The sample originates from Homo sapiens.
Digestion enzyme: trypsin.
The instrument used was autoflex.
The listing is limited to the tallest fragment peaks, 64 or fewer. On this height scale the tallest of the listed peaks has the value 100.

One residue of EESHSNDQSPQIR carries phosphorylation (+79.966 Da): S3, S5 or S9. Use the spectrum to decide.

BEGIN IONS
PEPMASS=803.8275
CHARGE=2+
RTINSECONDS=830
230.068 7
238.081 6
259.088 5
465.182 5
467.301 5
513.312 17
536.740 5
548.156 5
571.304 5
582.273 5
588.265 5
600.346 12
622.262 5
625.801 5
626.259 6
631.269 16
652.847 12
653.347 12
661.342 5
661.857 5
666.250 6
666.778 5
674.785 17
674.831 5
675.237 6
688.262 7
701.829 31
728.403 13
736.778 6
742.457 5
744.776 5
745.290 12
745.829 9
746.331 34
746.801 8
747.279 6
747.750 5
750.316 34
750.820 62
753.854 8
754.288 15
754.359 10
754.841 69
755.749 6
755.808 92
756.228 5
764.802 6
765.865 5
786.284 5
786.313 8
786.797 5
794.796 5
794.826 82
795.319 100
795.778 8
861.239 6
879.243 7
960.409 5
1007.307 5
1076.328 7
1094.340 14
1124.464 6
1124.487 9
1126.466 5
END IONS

The modified residue is S5: EESHS(+79.97)NDQSPQIR. The ions y(10)++ at 631.269 and y(9) at 1124.464 fit S5 and not S3. The modification must be on S5, not on S9, to fit y(5) at 600.346, y(6) at 728.403 and b(7) at 879.243.

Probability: 99%
What each peak is: b(2) (259.09) | y(4) (513.31) | y(10)-H3PO4++ (582.27) | y(5) (600.35) | y(10)-H2O++ (622.26) | y(11)-H3PO4++ (625.80) | y(10)++ (631.27) | b(6)-H3PO4 (666.25) | y(11)++ (674.79) | y(6) (728.40) | prec-H3PO4++ (754.84) | prec-H2O++ (794.83) | prec-NH3++ (795.32) | b(7)-H2O (861.24) | b(7) (879.24) | b(8) (1007.31) | b(9)-H2O (1076.33) | b(9) (1094.34) | y(9) (1124.46)